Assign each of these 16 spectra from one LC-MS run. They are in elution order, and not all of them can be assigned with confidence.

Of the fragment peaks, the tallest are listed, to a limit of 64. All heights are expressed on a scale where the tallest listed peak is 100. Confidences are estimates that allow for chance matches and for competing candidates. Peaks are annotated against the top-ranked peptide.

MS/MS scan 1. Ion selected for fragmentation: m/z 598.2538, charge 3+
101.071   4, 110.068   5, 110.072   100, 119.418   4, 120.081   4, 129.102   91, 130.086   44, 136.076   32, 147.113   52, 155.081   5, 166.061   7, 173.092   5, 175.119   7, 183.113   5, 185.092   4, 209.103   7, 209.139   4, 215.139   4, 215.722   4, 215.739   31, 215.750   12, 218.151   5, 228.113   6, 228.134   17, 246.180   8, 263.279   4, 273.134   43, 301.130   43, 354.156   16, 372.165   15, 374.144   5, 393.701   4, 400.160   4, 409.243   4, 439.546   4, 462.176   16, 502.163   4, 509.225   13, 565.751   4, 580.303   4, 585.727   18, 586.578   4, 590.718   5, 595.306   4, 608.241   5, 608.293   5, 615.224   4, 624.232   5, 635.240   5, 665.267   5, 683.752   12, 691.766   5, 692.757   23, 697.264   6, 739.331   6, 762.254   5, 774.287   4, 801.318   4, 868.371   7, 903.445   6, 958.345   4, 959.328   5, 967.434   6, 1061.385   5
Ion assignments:
y1 +K: 147.11
y2 +V: 246.18
y3 +Y: 409.24
y5 +AD: 595.31
b2 +HY: 301.13
b3 +A: 372.17
b4 +H: 509.23
b6^2+ +TD(na): 374.14
b9 +C(cam)PG: 1061.39
b11^2+ +HA: 635.24
b12^2+ +D: 692.76
b13^2+ +Y: 774.29
y1-H2O: 129.10
y1-NH3: 130.09
b3-H2O: 354.16
b10-H2O^2+: 590.72
b12-H2O^2+: 683.75
a2: 273.13
int. PG: 155.08
int. AH: 209.10
imm H: 110.07
imm Y: 136.08
Proposed peptide: HYAHTDC(cam)PGHADYVK with a sodium ion in place of a proton (+21.982 Da) (unlocalised)
ID confidence: 90%
Lower-ranked matches: none in contention
Neutral mass: 1791.740 Da

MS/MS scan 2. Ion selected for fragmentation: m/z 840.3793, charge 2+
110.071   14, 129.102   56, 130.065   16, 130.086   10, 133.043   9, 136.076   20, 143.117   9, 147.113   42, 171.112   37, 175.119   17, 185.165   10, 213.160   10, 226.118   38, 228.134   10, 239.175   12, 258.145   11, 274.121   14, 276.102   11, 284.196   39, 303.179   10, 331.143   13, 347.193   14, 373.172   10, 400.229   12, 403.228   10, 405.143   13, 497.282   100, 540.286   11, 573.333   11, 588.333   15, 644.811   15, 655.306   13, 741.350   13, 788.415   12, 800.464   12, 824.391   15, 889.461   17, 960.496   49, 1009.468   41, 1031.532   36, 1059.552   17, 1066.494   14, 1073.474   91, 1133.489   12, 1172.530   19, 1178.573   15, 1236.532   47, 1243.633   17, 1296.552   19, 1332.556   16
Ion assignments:
y1 +R: 175.12
y3 +GA: 303.18
y4 +P: 400.23
y5 +P: 497.28
y7 +N(deam)E: 741.35
y10 +GQM(ox): 1073.47
y11 +Y: 1236.53
b2 +VA: 171.11
b3 +L: 284.20
y8-CH4SO: 824.39
y10-CH4SO: 1009.47
y11-CH4SO: 1172.53
y12-CH4SO: 1332.56
a2: 143.12
int. PGA: 226.12
imm C(cam): 133.04
imm Y: 136.08
Proposed peptide: VALC(cam)YGQM(ox)N(deam)EPPGAR
ID confidence: 95%
Lower-ranked matches: none in contention
Bond coverage: 9 of 14
Neutral mass: 1678.744 Da

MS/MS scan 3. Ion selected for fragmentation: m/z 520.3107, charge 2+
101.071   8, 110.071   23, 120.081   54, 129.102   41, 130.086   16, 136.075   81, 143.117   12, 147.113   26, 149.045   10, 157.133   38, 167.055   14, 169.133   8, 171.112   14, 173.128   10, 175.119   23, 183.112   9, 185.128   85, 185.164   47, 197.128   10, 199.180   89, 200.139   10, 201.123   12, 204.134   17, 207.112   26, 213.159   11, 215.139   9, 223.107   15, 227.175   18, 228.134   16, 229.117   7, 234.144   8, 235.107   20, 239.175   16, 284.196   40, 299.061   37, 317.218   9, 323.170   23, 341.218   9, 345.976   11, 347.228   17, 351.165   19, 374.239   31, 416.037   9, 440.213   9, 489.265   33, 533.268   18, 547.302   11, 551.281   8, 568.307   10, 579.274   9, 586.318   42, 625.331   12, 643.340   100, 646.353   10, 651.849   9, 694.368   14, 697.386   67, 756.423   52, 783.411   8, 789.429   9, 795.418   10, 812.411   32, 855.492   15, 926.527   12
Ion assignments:
y1 +K: 147.11
y2 +G: 204.13
y3 +I: 317.22
y4 +G: 374.24
y5 +N(deam): 489.27
y6 +P: 586.32
y7 +G: 643.34
y8 +L: 756.42
y9 +V: 855.49
y10 +A: 926.53
b2 +LA: 185.13
b3 +V: 284.20
y1-H2O: 129.10
y1-NH3: 130.09
a2: 157.13
int. GIG: 228.13
int. AVLG: 341.22
int. PN(deam)GIG: 440.21
Proposed peptide: LAVLGPN(deam)GIGK
ID confidence: 99%
Lower-ranked matches: none in contention
Bond coverage: 10 of 10
Neutral mass: 1038.607 Da

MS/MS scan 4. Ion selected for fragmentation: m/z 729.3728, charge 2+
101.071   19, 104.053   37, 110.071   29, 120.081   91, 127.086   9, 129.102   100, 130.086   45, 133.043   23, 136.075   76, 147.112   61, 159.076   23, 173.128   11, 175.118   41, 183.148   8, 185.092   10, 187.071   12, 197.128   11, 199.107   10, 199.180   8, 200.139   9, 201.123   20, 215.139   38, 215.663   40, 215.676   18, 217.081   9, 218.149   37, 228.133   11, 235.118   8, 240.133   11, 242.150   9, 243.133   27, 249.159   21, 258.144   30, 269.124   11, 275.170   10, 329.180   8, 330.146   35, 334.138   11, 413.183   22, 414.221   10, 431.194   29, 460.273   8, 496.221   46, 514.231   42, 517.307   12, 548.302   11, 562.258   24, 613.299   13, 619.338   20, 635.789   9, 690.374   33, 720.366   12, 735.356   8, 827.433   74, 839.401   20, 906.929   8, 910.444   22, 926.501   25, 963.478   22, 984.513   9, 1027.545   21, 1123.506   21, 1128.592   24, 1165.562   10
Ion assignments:
y1 +K: 147.11
y2 +Q: 275.17
y5 +TAT: 548.30
y6 +A: 619.34
y7 +A: 690.37
y8 +H: 827.43
y8^2+: 414.22
y9 +V: 926.50
y10 +T: 1027.55
y11 +T: 1128.59
b2 +(fo)-GL: 199.11
b3 +M: 330.15
b4 +T: 431.19
b8: 839.40
b9 +A: 910.44
y1-H2O: 129.10
y1-NH3: 130.09
y2-NH3: 258.14
b4-H2O: 413.18
b5-H2O: 514.23
b6-H2O: 613.30
b12-H2O: 1165.56
precursor-H2O^2+: 720.37
int. TV-CO: 173.13
int. TV: 201.12
imm Q: 101.07
imm M: 104.05
imm H: 110.07
Proposed peptide: (fo)-GLMTTVHAATATQK
ID confidence: 90%
Lower-ranked matches: none in contention
Bond coverage: 10 of 13
Neutral mass: 1456.731 Da

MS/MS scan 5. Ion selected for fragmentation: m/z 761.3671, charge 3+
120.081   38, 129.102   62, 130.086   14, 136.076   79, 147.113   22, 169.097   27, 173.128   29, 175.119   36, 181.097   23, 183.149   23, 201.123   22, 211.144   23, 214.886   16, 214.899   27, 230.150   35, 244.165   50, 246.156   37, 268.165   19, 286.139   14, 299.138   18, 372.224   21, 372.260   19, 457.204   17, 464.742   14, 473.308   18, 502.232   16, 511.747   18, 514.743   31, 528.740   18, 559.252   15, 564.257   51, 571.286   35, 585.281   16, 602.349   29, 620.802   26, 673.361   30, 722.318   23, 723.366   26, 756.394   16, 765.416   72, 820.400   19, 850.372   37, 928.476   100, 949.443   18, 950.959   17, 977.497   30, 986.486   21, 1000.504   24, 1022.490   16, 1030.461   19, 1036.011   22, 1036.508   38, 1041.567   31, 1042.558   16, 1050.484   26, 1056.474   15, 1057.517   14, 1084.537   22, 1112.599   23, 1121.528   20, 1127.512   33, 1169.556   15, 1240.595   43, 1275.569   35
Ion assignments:
y1 +R: 175.12
y7: 820.40
y8 +E: 949.44
y9 +T: 1050.48
y10 +A: 1121.53
b5: 502.23
b6 +G: 559.25
b7 +Y: 722.32
b8 +Q: 850.37
b2-CH4SO: 181.10
b10-H2O: 1030.46
imm Y: 136.08
Proposed peptide: M(ox)PSAVGYQPTLATEMGSLQER
ID confidence: 85%
Lower-ranked matches: MP(ox)SAVGYQPTLATEMGSLQER (confidence 5%)
Bond coverage: 9 of 20
Neutral mass: 2281.079 Da

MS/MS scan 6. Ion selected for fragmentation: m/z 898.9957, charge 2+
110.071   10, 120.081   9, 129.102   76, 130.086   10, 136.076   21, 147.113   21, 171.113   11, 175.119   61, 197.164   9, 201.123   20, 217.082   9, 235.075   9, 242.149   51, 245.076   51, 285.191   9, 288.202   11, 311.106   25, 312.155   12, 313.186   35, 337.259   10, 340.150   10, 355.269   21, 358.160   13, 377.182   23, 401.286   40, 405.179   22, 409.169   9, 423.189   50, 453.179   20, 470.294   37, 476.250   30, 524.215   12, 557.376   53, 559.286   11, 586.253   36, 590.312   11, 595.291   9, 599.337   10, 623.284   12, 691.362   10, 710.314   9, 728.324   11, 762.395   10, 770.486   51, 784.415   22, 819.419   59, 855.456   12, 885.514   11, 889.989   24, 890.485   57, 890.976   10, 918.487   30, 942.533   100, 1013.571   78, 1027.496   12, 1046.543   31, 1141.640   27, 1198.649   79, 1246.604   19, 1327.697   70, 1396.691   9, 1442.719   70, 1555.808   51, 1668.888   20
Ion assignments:
y1 +R: 175.12
y2 +L: 288.20
y3 +L: 401.29
y13: 1327.70
y14 +D: 1442.72
y15 +L: 1555.81
y16 +I: 1668.89
b3 +KIL: 355.27
b4 +D: 470.29
b14: 1396.69
b3-H2O: 337.26
precursor-H2O^2+: 889.99
precursor-NH3^2+: 890.49
Proposed peptide: KILDN(deam)GQAGDNVGLLLR
ID confidence: 55%
Lower-ranked matches: KILDNGQAGDN(deam)VGLLLR (confidence 10%)
Neutral mass: 1795.977 Da

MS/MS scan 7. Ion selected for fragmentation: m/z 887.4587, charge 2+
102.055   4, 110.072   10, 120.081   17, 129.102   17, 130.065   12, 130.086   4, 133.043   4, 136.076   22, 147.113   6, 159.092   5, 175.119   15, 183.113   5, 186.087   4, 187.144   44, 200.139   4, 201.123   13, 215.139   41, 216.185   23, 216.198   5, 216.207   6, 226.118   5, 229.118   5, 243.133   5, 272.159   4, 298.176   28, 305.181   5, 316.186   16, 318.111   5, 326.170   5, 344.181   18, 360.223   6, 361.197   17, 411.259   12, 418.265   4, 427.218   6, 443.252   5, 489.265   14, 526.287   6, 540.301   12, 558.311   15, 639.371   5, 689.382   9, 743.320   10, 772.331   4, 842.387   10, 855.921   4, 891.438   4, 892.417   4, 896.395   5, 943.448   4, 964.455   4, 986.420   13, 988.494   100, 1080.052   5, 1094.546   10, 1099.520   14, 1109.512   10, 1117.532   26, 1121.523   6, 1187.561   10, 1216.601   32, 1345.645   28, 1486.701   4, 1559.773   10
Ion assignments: nothing assigned
Proposed peptide: no reliable match
Neutral mass: 1772.903 Da

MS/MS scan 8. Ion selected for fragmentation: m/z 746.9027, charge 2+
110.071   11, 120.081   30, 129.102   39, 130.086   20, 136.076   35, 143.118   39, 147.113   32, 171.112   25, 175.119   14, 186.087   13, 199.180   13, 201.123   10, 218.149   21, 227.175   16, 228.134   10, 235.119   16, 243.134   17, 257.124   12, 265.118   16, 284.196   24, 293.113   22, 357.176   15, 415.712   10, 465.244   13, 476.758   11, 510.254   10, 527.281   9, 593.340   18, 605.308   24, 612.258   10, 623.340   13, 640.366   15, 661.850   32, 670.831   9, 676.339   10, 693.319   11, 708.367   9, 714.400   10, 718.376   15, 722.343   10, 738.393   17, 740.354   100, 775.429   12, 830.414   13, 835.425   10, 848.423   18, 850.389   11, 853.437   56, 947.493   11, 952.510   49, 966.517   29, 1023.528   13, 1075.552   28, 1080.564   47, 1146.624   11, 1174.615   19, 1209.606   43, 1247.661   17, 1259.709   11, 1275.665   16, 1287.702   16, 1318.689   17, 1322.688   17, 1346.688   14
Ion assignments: nothing assigned
Proposed peptide: unidentified
Neutral mass: 1491.791 Da

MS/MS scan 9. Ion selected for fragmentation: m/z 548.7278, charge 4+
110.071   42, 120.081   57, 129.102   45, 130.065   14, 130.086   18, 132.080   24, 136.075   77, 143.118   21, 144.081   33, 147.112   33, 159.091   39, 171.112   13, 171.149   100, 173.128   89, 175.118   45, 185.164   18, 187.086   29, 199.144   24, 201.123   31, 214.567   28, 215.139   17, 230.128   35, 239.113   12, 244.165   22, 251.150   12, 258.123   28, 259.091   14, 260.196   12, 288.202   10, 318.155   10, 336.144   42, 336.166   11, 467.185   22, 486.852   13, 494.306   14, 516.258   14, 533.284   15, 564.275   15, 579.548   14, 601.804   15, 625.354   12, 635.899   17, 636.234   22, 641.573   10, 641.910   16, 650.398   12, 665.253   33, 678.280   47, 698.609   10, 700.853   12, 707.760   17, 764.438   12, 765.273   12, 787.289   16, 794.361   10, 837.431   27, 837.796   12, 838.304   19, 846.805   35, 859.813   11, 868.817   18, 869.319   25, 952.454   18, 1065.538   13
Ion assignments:
y1 +R: 175.12
y2 +L: 288.20
y4 +NM: 533.28
y6 +TC(cam): 794.36
y12^2+: 787.29
y13^2+ +Y: 868.82
b2 +VV: 199.14
y4-NH3: 516.26
y13-H2O^2+: 859.81
a2: 171.15
imm Y: 136.08
imm W: 159.09
y13^2+ M+1: 869.32
Proposed peptide: VVAWYDNEYGYTC(cam)NMLR, carrying a calcium ion in place of two protons (+37.947 Da) at an undetermined site
ID confidence: 40%
Lower-ranked matches: none in contention
Neutral mass: 2190.882 Da

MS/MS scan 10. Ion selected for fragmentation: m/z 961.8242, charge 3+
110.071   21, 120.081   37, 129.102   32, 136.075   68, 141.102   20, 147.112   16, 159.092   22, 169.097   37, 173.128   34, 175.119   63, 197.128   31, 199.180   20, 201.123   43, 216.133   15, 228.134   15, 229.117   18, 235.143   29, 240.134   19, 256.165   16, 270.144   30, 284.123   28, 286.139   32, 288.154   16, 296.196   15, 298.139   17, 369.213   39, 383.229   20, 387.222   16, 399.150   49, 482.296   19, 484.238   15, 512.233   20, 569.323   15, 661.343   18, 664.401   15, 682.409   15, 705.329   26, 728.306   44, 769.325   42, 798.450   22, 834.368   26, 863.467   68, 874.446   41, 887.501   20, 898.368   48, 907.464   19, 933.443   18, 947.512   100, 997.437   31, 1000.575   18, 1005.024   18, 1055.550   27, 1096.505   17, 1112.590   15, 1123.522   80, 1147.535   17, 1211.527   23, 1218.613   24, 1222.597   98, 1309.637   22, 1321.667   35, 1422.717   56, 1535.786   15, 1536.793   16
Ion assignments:
y1 +R: 175.12
y8: 887.50
y9 +L: 1000.58
y10^2+ +H: 569.32
y16^2+: 863.47
y18^2+ +PA: 947.51
y19^2+ +D: 1005.02
y20^2+ +T: 1055.55
y25^3+: 874.45
y26^3+ +V: 907.46
y23-NH3^2+: 1218.61
b18-H2O^2+: 933.44
a2: 235.14
int. APA: 240.13
int. PAT: 270.14
int. PAD: 284.12
int. PADD: 399.15
int. PADDL: 512.23
imm H: 110.07
imm F: 120.08
imm Y: 136.08
Proposed peptide: YVPADDLTDPAPATTFAHLDATVVLNR
ID confidence: 90%
Lower-ranked matches: none in contention
Bond coverage: 10 of 26
Neutral mass: 2882.451 Da

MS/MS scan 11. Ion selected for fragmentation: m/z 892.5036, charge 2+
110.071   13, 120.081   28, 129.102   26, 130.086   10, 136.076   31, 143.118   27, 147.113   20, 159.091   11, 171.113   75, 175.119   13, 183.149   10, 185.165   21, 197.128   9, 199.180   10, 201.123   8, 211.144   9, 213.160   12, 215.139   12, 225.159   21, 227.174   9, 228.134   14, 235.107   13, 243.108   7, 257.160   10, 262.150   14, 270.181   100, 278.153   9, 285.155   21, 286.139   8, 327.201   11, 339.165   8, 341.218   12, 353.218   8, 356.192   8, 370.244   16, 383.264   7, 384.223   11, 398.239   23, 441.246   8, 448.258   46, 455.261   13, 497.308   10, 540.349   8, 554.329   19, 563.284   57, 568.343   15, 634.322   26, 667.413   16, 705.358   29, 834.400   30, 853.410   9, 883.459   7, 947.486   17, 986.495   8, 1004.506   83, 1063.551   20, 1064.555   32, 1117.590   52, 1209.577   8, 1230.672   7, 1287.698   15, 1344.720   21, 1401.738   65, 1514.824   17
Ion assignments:
y1 +K: 147.11
y2 +M: 278.15
y4 +GL: 448.26
y5 +N(deam): 563.28
y6 +A: 634.32
y7 +A: 705.36
y8 +E: 834.40
y9 +L: 947.49
y10 +G: 1004.51
y11 +L: 1117.59
y12 +L: 1230.67
y13 +G: 1287.70
y14 +G: 1344.72
y15 +G: 1401.74
y16 +I: 1514.82
b2 +AV: 171.11
b3 +V: 270.18
b4 +I: 383.26
b6 +GG: 497.31
b7 +G: 554.33
b8 +L: 667.41
y1-H2O: 129.10
y1-NH3: 130.09
y10-H2O: 986.50
a2: 143.12
int. VI-CO: 185.17
int. LL-CO: 199.18
int. VI: 213.16
int. LL: 227.17
int. IGG: 228.13
int. IGGG: 285.16
int. N(deam)GL: 286.14
int. VIGG: 327.20
int. GGLL: 341.22
Proposed peptide: AVVIGGGLLGLEAAN(deam)GLMK
ID confidence: 99%
Lower-ranked matches: none in contention
Bond coverage: 16 of 18
Neutral mass: 1782.993 Da

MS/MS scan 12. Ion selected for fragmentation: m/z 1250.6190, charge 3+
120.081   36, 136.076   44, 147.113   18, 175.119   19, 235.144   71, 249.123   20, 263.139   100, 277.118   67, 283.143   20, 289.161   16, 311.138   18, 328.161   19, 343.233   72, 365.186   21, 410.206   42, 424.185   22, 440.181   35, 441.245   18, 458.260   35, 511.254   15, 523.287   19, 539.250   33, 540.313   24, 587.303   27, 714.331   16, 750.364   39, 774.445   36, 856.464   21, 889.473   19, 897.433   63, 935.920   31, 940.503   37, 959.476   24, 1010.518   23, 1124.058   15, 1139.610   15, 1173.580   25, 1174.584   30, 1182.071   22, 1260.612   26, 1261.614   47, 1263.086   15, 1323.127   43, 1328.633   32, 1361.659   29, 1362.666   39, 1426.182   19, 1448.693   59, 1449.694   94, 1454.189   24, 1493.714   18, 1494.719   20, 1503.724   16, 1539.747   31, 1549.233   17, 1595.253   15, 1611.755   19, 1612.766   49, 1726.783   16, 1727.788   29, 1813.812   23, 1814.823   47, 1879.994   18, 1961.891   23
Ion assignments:
y1 +R: 175.12
y2 +N: 289.16
y7: 774.45
y8 +D: 889.47
y10 +HL: 1139.61
y16^2+: 856.46
y18 +PA: 1879.99
y18^2+: 940.50
y21^2+ +LTD(k): 1124.06
y25^2+: 1323.13
y27^2+ +YV: 1454.19
b15: 1503.72
y28-H2O^2+: 1494.72
imm F: 120.08
imm Y: 136.08
Proposed peptide: GSITSVQAVYVPADDLTDPAPASVFAHLDATTVLNR with a potassium ion in place of a proton (+37.956 Da) (unlocalised)
ID confidence: 40%
Lower-ranked matches: none in contention
Neutral mass: 3748.835 Da

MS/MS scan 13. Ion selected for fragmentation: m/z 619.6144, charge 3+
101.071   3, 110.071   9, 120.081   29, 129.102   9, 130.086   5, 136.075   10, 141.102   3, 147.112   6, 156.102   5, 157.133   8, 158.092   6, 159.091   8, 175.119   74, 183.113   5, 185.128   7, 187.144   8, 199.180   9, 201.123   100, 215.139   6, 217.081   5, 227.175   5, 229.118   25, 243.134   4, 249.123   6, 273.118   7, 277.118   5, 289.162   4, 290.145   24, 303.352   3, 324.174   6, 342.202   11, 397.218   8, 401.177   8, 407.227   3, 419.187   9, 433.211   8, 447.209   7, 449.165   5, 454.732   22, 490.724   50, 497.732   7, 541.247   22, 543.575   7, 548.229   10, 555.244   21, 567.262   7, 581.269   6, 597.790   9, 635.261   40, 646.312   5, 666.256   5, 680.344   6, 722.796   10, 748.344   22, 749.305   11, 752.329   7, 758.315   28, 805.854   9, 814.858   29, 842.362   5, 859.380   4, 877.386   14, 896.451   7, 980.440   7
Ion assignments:
y1 +R: 175.12
y2 +D: 290.15
y3 +E: 419.19
y4 +E: 548.23
y5 +S: 635.26
y6 +L: 748.34
y7 +E: 877.39
y11^2+: 666.26
y12^2+ +I: 722.80
y13^2+ +A: 758.32
y14^2+ +I: 814.86
y14^3+: 543.58
y15^3+ +I: 581.27
b2 +DI: 229.12
b3 +I: 342.20
b9: 980.44
y1-NH3: 158.09
y2-NH3: 273.12
y3-H2O: 401.18
y7-H2O: 859.38
y13-H2O^2+: 749.31
y14-H2O^2+: 805.85
a2: 201.12
int. IA-CO: 157.13
int. IA: 185.13
int. II-CO: 199.18
int. EL-CO: 215.14
int. SE: 217.08
int. II: 227.18
int. EL: 243.13
Proposed peptide: DIIAILGMDELSEEDR with a calcium ion in place of two protons (+37.947 Da) (unlocalised)
ID confidence: 90%
Lower-ranked matches: none in contention
Neutral mass: 1855.821 Da

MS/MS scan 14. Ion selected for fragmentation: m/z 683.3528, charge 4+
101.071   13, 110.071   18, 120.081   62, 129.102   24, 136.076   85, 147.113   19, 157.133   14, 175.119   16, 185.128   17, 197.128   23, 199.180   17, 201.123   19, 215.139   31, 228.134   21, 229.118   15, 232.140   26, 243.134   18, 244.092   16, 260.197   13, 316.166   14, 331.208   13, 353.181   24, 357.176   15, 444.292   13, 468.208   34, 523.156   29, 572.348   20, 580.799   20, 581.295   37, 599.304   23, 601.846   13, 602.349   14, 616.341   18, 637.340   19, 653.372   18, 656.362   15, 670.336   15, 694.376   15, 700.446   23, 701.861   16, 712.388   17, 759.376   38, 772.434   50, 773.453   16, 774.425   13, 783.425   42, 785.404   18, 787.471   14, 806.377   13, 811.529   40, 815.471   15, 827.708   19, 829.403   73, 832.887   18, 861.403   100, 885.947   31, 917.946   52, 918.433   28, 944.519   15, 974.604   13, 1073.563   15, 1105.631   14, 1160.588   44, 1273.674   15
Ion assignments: nothing assigned
Proposed peptide: not identified
Neutral mass: 2729.382 Da

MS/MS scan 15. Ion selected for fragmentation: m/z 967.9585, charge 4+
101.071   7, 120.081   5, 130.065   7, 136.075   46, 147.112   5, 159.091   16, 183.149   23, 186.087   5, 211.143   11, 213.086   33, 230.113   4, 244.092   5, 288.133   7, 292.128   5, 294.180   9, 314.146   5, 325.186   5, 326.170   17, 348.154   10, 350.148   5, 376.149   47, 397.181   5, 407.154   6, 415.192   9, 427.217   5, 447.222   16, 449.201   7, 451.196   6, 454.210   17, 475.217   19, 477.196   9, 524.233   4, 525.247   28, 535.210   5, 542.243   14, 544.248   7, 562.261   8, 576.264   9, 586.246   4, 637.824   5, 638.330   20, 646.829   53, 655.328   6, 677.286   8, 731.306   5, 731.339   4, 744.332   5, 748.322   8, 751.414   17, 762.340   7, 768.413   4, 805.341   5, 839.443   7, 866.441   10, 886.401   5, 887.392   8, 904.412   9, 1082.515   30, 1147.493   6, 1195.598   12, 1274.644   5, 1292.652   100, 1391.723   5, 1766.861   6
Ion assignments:
y1 +K: 147.11
y2 +F: 294.18
y3 +C(cam): 454.21
y4 +A: 525.25
y5 +L: 638.33
y6 +L: 751.41
y7 +D: 866.44
y9 +DT: 1082.52
y10 +L: 1195.60
y11 +P: 1292.65
y11^2+: 646.83
y12 +V: 1391.72
y15 +PDY: 1766.86
y11-H2O: 1274.64
y11-H2O^2+: 637.82
int. PL-CO: 183.15
int. PL: 211.14
int. PD: 213.09
int. QT: 230.11
int. QD: 244.09
int. QY: 292.13
int. PLD: 326.17
int. YW: 350.15
int. PDY: 376.15
int. QYN(deam): 407.15
int. PLDT: 427.22
int. TYW: 451.20
int. PDYV: 475.22
int. PLDTD: 542.24
int. PLDTDL: 655.33
imm Q: 101.07
imm F: 120.08
imm Y: 136.08
imm W: 159.09
Proposed peptide: AKQYN(deam)AGVQDYRQTYWQPDYVPLDTDLLAC(cam)FK as its M+1 isotope
ID confidence: 35%
Lower-ranked matches: AKQ(deam)YNAGVQDYRQTYWQPDYVPLDTDLLAC(cam)FK as its M+1 isotope (confidence 15%); AKQYNAGVQDYRQTYWQ(deam)PDYVPLDTDLLAC(cam)FK as its M+1 isotope (confidence 10%); AKQYNAGVQ(deam)DYRQTYWQPDYVPLDTDLLAC(cam)FK as its M+1 isotope (confidence 10%)
Neutral mass: 3867.805 Da (M+1 peak)

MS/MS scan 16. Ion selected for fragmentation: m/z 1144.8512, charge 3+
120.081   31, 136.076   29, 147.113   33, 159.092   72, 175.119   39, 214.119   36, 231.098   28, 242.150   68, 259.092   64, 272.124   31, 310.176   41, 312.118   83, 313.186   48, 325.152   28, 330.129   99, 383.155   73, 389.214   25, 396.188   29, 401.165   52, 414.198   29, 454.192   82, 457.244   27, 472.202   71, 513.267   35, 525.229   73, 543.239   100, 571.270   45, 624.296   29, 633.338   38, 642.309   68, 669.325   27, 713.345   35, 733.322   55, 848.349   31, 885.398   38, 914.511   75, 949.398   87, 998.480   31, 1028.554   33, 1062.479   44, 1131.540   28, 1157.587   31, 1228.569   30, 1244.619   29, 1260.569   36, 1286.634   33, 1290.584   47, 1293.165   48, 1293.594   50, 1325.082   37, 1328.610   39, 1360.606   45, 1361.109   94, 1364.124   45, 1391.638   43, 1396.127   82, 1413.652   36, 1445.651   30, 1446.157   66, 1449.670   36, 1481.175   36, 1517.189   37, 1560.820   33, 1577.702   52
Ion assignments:
y1 +K: 147.11
y2 +Y: 310.18
y3 +F: 457.24
y5 +M(ox)E: 733.32
y6 +D: 848.35
y7 +T: 949.40
y8 +L: 1062.48
y10 +DL: 1290.58
y11 +T: 1391.64
y22^2+: 1325.08
y23^2+ +A: 1360.61
y24^2+ +A: 1396.13
y25^2+ +V: 1445.65
y26^2+ +A: 1481.18
b2 +EE: 259.09
b3 +A: 330.13
b4 +A: 401.17
b5 +A: 472.20
b6 +A: 543.24
b7 +V: 642.31
b8 +A: 713.35
y5-CH4SO: 669.33
y7-CH4SO: 885.40
y8-CH4SO: 998.48
y23-CH4SO^2+: 1328.61
y24-CH4SO^2+: 1364.12
y25-CH4SO^2+: 1413.65
b3-H2O: 312.12
b4-H2O: 383.16
b5-H2O: 454.19
b6-H2O: 525.23
b7-H2O: 624.30
a2: 231.10
int. AAA: 214.12
int. AAV: 242.15
int. EAA: 272.12
int. AAAV: 313.19
imm F: 120.08
imm Y: 136.08
imm W: 159.09
y23^2+ M+1: 1361.11
y25^2+ M+1: 1446.16
Proposed peptide: EEAAAAVAAESSTGTWTTVWTDLLTDM(ox)EFYK and a sodium ion in place of a proton (+21.982 Da), position not fixed by the fragments
ID confidence: 90%
Lower-ranked matches: none in contention
Neutral mass: 3431.532 Da

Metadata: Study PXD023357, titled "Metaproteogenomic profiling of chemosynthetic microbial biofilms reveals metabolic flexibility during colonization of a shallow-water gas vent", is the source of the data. Recorded for this sample: organism: microbial mat metagenome (Epsilon- and Gammaproteobacteria); material: filamentous microbial biofilm; setting: shallow-water marine gas vent, about 3 m depth; extract: total protein, Laemmli buffer and urea, in-gel trypsin digest; method: label-free nanoLC-MS/MS, C18, Q Exactive HF, data-dependent acquisition. The peptides result from digestion with trypsin.